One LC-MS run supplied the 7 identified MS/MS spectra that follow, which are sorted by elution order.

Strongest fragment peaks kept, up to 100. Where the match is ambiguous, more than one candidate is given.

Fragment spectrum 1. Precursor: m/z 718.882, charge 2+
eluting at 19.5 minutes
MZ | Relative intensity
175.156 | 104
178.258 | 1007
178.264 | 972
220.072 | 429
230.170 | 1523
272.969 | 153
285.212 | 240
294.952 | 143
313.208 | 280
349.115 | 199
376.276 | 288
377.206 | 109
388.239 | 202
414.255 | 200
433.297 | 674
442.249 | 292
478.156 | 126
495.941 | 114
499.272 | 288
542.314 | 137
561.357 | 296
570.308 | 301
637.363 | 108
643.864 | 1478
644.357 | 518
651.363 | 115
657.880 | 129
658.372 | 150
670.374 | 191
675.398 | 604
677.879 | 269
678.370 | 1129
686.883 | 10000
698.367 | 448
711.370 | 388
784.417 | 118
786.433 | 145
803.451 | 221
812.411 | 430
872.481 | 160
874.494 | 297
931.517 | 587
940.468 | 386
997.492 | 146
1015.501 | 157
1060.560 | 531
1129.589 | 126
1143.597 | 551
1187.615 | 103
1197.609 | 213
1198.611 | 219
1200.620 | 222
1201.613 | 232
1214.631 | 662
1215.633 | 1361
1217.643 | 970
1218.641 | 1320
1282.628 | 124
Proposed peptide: [TMT6plex]-M[Oxidation]EGAQNQGK[TMT6plex] (prob. 90%)
Residues the ladder does not order: none
Assigned peaks: 376.276 (y1) | 433.297 (y2) | 561.357 (y3) | 675.398 (y4) | 803.451 (y5) | 874.494 (y6) | 931.517 (y7) | 1060.560 (y8) | 377.206 (b1) | 658.372 (y4-NH3) | 786.433 (y5-NH3) | 442.249 (b2-CH4SO) | 499.272 (b3-CH4SO) | 570.308 (b4-CH4SO) | 698.367 (b5-CH4SO) | 812.411 (b6-CH4SO) | 940.468 (b7-CH4SO) | 997.492 (b8-CH4SO) | 686.883 (p-CH4SO^2) | 230.170 (whole tag)

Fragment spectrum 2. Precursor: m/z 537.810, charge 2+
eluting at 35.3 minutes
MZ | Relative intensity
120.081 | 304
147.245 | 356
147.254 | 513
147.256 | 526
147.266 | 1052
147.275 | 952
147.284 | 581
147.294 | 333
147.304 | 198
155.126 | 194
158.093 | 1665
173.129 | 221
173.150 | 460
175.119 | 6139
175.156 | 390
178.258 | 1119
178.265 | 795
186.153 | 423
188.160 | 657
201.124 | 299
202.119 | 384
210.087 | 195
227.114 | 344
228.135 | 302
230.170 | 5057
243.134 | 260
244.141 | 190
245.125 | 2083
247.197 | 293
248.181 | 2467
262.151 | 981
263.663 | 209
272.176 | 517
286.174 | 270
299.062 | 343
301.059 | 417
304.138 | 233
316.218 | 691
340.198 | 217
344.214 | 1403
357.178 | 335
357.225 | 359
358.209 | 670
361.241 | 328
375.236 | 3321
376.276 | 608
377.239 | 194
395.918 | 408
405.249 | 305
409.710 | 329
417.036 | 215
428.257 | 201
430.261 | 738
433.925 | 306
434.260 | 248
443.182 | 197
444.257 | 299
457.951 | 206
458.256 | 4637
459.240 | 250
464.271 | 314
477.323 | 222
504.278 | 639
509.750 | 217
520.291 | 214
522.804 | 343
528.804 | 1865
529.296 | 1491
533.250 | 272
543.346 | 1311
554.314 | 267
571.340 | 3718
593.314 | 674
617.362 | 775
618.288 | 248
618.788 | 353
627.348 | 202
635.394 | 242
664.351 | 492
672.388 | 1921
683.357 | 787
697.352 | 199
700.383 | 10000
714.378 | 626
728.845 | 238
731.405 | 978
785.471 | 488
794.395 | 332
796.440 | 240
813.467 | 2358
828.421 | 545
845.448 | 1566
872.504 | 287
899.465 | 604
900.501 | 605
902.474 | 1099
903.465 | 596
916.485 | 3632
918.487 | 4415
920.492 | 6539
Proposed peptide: [TMT6plex]-NNLELSR (prob. 99%)
Residues the ladder does not order: none
Assigned peaks: 175.119 (y1) | 262.151 (y2) | 375.236 (y3) | 504.278 (y4) | 617.362 (y5) | 731.405 (y6) | 344.214 (b1) | 458.256 (b2) | 571.340 (b3) | 700.383 (b4) | 813.467 (b5) | 900.501 (b6) | 158.093 (y1-NH3) | 244.141 (y2-H2O) | 245.125 (y2-NH3) | 357.225 (y3-H2O) | 358.209 (y3-NH3) | 714.378 (y6-NH3) | 554.314 (b3-NH3) | 683.357 (b4-NH3) | 796.440 (b5-NH3) | 316.218 (a1) | 430.261 (a2) | 543.346 (a3) | 672.388 (a4) | 785.471 (a5) | 872.504 (a6) | 528.804 (p-H2O^2) | 529.296 (p-NH3^2) | 173.129 (int. LS-CO) | 201.124 (int. LS) | 228.135 (int. NL) | 243.134 (int. LE) | 357.178 (int. NLE) | 230.170 (whole tag)

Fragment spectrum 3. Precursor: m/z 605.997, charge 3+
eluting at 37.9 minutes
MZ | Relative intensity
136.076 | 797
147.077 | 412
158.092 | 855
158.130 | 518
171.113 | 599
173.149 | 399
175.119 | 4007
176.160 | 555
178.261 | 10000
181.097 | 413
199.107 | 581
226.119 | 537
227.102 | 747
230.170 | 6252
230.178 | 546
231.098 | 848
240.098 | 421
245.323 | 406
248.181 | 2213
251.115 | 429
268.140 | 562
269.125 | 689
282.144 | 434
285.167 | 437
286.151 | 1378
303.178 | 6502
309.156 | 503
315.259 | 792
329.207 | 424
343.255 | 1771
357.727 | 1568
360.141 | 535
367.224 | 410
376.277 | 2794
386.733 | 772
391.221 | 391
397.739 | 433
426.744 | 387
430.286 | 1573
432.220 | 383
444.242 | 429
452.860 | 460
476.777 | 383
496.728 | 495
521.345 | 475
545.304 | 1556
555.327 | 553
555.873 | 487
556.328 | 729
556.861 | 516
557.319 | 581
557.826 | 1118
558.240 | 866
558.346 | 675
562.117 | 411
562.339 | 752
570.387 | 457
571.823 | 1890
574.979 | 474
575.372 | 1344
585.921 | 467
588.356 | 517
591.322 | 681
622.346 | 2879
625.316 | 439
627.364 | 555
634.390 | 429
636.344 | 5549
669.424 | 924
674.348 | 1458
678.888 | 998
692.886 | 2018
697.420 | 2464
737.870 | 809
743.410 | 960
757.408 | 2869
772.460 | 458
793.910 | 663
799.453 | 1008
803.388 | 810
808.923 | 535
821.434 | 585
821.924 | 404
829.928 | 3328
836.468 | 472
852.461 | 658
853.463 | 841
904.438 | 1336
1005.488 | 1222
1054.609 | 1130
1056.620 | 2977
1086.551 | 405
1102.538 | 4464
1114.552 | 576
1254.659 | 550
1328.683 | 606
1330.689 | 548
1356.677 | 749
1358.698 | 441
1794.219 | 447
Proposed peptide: [TMT6plex]-LSQRPTTEELEQR (prob. 99%)
Residues the ladder does not order: none
Assigned peaks: 175.119 (y1) | 303.178 (y2) | 432.220 (y3) | 545.304 (y4) | 674.348 (y5) | 803.388 (y6) | 904.438 (y7) | 1005.488 (y8) | 1102.538 (y9) | 343.255 (b1) | 430.286 (b2) | 558.346 (b3) | 357.727 (b4^2) | 571.823 (b8^2) | 636.344 (b9^2) | 692.886 (b10^2) | 757.408 (b11^2) | 821.434 (b12^2) | 158.092 (y1-NH3) | 285.167 (y2-H2O) | 286.151 (y2-NH3) | 697.420 (b4-NH3) | 397.739 (b5-NH3^2) | 1254.659 (b9-NH3) | 315.259 (a1) | 360.141 (int. TEE) | 558.240 (int. PTTEE) | 230.170 (whole tag)

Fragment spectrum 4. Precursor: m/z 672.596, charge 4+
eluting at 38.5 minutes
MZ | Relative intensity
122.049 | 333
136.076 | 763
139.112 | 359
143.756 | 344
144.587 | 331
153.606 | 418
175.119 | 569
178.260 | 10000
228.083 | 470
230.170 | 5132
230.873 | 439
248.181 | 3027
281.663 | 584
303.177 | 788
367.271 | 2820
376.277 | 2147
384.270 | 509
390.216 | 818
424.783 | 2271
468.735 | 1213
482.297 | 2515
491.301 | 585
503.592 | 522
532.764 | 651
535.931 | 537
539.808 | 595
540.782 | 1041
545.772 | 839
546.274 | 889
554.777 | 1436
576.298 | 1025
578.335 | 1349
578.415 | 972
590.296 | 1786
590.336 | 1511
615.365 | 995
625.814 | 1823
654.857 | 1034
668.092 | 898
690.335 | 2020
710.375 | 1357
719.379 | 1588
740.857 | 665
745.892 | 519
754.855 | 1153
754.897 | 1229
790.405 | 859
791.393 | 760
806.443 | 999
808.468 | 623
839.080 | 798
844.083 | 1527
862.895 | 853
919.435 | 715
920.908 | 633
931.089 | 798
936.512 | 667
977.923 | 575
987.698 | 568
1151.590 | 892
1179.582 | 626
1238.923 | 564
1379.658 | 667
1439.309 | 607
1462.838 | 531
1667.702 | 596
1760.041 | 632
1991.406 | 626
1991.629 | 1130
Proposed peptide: [TMT6plex]-YREEEATAAEETDDDK[TMT6plex]K[TMT6plex] (prob. 99%)
Residues the ladder does not order: Y1-E5, A6-T7
Assigned peaks: 376.277 (y1) | 367.271 (y2^2) | 424.783 (y3^2) | 482.297 (y4^2) | 539.808 (y5^2) | 590.336 (y6^2) | 654.857 (y7^2) | 719.379 (y8^2) | 754.897 (y9^2) | 790.405 (y10^2) | 468.735 (b5^2) | 554.777 (b7^2) | 1179.582 (b8) | 590.296 (b8^2) | 625.814 (b9^2) | 1379.658 (b10) | 690.335 (b10^2) | 754.855 (b11^2) | 862.895 (b13^2) | 977.923 (b15^2) | 710.375 (y8-H2O^2) | 745.892 (y9-H2O^2) | 919.435 (b5-NH3) | 545.772 (b7-H2O^2) | 1151.590 (a8) | 668.092 (p-H2O^4) | 136.076 (imm(Y)) | 230.170 (whole tag) | 546.274 (b7-H2O^2 iso1)

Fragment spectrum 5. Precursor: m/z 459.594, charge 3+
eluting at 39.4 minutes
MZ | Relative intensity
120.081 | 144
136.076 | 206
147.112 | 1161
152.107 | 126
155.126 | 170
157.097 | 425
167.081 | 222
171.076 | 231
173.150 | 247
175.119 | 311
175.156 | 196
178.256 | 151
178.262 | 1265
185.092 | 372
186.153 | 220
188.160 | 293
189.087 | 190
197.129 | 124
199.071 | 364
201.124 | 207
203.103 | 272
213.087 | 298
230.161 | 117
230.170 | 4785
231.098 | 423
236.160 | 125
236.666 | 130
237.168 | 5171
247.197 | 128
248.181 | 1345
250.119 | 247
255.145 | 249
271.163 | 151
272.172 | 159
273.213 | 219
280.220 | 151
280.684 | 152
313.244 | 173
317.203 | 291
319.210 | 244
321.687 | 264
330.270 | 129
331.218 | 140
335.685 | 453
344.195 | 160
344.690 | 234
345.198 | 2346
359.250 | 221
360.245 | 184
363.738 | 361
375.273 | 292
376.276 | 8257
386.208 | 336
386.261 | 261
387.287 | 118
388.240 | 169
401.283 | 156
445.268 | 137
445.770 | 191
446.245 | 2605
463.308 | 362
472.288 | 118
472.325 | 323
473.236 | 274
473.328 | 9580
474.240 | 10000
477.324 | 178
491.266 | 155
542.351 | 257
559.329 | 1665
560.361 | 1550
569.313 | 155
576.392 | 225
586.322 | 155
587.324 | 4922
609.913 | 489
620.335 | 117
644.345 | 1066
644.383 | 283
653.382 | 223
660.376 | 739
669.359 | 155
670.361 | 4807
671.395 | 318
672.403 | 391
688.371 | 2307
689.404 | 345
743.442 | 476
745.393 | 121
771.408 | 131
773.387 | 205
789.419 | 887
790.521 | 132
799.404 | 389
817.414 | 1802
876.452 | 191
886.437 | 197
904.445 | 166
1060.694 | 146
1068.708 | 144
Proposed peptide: [TMT6plex]-DELTESPK[TMT6plex] (prob. 99%)
Residues the ladder does not order: none
Assigned peaks: 376.276 (y1) | 473.328 (y2) | 237.168 (y2^2) | 560.361 (y3) | 280.684 (y3^2) | 689.404 (y4) | 345.198 (b1) | 474.240 (b2) | 587.324 (b3) | 688.371 (b4) | 817.414 (b5) | 904.445 (b6) | 359.250 (y1-NH3) | 542.351 (y3-H2O) | 272.172 (y3-NH3^2) | 671.395 (y4-H2O) | 569.313 (b3-H2O) | 670.361 (b4-H2O) | 799.404 (b5-H2O) | 886.437 (b6-H2O) | 317.203 (a1) | 446.245 (a2) | 559.329 (a3) | 660.376 (a4) | 789.419 (a5) | 876.452 (a6) | 157.097 (int. SP-CO) | 167.081 (int. SP-H2O) | 185.092 (int. SP) | 203.103 (int. TE-CO) | 213.087 (int. TE-H2O) | 231.098 (int. TE) | 230.170 (whole tag)

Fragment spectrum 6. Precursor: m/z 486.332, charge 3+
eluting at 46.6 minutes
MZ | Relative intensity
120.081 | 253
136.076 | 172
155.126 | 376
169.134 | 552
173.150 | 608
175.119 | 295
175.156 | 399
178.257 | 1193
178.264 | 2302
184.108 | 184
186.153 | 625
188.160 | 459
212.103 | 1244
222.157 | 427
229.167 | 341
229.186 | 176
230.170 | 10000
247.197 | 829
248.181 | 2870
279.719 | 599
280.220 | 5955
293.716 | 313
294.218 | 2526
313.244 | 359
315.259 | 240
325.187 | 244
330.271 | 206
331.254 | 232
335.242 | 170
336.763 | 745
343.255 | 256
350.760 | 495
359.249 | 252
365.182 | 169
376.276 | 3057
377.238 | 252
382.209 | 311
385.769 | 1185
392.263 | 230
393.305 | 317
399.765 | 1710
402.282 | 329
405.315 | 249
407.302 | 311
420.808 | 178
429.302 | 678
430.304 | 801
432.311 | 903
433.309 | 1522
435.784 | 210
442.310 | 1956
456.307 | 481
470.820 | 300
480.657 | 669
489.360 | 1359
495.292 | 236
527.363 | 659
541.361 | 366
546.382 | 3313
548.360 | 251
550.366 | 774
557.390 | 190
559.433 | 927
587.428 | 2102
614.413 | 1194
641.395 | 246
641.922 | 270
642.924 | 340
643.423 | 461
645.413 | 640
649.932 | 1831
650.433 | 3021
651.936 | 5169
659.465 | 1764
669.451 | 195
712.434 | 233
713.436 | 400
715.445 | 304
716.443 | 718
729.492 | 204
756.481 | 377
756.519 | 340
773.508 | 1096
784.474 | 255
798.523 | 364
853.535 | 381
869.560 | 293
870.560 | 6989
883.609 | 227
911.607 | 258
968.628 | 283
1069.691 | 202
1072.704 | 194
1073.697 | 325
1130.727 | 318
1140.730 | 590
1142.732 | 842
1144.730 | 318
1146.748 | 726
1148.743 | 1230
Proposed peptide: [TMT6plex]-K[TMT6plex]PNLGLK[TMT6plex] (prob. 99%)
Residues the ladder does not order: none
Assigned peaks: 376.276 (y1) | 489.360 (y2) | 546.382 (y3) | 659.465 (y4) | 773.508 (y5) | 870.560 (y6) | 435.784 (y6^2) | 587.428 (b1) | 294.218 (b1^2) | 798.523 (b3) | 399.765 (b3^2) | 911.607 (b4) | 456.307 (b4^2) | 968.628 (b5) | 541.361 (b6^2) | 359.249 (y1-NH3) | 756.481 (y5-NH3) | 853.535 (y6-NH3) | 559.433 (a1) | 883.609 (a4) | 480.657 (p-NH3^3) | 325.187 (int. PNL) | 382.209 (int. PNLG) | 495.292 (int. PNLGL) | 230.170 (whole tag)

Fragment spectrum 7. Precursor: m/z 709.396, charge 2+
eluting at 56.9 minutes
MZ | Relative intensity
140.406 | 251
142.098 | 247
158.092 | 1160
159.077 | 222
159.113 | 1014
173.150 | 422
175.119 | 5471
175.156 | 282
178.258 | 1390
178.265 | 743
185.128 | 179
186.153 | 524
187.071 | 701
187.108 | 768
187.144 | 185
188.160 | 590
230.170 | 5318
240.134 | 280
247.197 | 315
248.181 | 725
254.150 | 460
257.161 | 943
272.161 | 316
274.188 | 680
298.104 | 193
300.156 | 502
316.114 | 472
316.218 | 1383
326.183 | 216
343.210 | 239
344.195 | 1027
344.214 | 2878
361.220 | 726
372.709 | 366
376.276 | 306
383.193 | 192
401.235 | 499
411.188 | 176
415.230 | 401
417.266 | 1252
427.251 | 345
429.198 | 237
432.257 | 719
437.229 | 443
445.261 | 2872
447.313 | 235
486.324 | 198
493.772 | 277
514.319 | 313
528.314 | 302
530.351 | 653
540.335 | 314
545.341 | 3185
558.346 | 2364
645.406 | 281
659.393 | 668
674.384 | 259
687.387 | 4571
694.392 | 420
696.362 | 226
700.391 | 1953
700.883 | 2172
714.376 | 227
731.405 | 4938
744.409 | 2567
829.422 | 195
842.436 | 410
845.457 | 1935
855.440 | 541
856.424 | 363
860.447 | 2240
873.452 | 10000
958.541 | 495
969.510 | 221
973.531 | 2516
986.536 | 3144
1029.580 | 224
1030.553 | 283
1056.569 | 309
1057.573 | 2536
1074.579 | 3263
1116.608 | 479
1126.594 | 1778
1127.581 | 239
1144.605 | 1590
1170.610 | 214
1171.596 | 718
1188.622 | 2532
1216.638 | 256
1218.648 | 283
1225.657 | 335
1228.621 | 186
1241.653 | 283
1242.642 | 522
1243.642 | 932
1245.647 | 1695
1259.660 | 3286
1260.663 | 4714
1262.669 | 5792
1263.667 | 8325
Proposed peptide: [TMT6plex]-NTLEGELASVR (prob. 99%)
Residues the ladder does not order: none
Assigned peaks: 175.119 (y1) | 274.188 (y2) | 361.220 (y3) | 432.257 (y4) | 545.341 (y5) | 674.384 (y6) | 731.405 (y7) | 860.447 (y8) | 973.531 (y9) | 1074.579 (y10) | 344.214 (b1) | 445.261 (b2) | 558.346 (b3) | 687.387 (b4) | 744.409 (b5) | 873.452 (b6) | 986.536 (b7) | 1057.573 (b8) | 1144.605 (b9) | 158.092 (y1-NH3) | 257.161 (y2-NH3) | 343.210 (y3-H2O) | 344.195 (y3-NH3) | 415.230 (y4-NH3) | 528.314 (y5-NH3) | 714.376 (y7-NH3) | 842.436 (y8-H2O) | 1056.569 (y10-H2O) | 427.251 (b2-H2O) | 540.335 (b3-H2O) | 855.440 (b6-H2O) | 856.424 (b6-NH3) | 969.510 (b7-NH3) | 1126.594 (b9-H2O) | 1127.581 (b9-NH3) | 1225.657 (b10-H2O) | 316.218 (a1) | 417.266 (a2) | 530.351 (a3) | 659.393 (a4) | 845.457 (a6) | 958.541 (a7) | 1029.580 (a8) | 1116.608 (a9) | 700.391 (p-H2O^2) | 700.883 (p-NH3^2) | 159.077 (int. AS) | 159.113 (int. SV-CO) | 185.128 (int. LA) | 187.071 (int. EG) | 187.108 (int. SV) | 254.150 (int. LAS-H2O) | 272.161 (int. LAS) | 298.104 (int. EGE-H2O) | 300.156 (int. LEG) | 316.114 (int. EGE) | 429.198 (int. LEGE) | 230.170 (whole tag)

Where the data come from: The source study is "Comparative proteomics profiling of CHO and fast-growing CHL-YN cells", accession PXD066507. Sample origin: Cricetulus griseus. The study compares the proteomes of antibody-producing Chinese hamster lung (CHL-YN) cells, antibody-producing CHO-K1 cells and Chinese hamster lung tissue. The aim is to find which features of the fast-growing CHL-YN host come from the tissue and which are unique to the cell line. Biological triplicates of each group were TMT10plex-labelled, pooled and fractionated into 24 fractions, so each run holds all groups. Conditions of this sample: tmt channels: CHO-K1-IgG cells, CHL-YN-IgG cells, lung tissue (triplicates); fraction: 23. Digested with trypsin. Mass spectrometer: Orbitrap Fusion Lumos. Fragmentation method: HCD.